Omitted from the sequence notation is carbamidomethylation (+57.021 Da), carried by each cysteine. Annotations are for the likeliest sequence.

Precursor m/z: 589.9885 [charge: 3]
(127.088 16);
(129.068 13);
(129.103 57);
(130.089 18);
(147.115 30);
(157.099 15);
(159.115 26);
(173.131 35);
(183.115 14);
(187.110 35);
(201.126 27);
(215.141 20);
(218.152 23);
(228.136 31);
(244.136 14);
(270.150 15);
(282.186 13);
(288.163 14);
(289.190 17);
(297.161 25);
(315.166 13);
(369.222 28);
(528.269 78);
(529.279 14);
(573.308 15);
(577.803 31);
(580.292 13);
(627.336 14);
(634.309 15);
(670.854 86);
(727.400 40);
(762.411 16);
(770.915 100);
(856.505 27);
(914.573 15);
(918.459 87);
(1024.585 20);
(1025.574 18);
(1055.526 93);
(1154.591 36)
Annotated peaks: {"y1": 147.12, "y2": 218.15, "y3": 289.19, "y6": 634.31, "y9": 918.46, "y10": 1055.53, "y10++": 528.27, "y11": 1154.59, "y11++": 577.80, "y12++": 627.34, "y13++": 670.85, "y14++": 727.40, "y15++": 770.92, "b2": 129.07, "b3": 228.14, "b4": 315.17, "y1-H2O": 129.10, "y1-NH3": 130.09, "y2-NH3": 201.13, "y5-H2O": 529.28, "y15-NH3++": 762.41, "b4-H2O": 297.16, "int GV": 157.10, "int VS-CO": 159.12, "int VS": 187.11}
Candidate: AGVSISVVHGNLSEEAAK [0.99]
Elemental formula: C75H126N22O27 | Monoisotopic mass: 1766.9163 Da | Mass error: +15.5 ppm | Explained intensity: 77% | Cleavages seen: 12 of 17 | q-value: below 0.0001 | Source protein: Oxygen-dependent coproporphyrinogen-III oxidase, mitochondrial (CPOX, P36551) | Position in protein: 203-220 | Measured neutral mass: 1766.944 Da

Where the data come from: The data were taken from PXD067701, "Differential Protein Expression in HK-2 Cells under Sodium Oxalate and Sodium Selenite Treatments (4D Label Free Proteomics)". Sample organism: Homo sapiens. Enzyme used for proteolysis: trypsin. Fragment spectra were generated by HCD and measured on Q Exactive.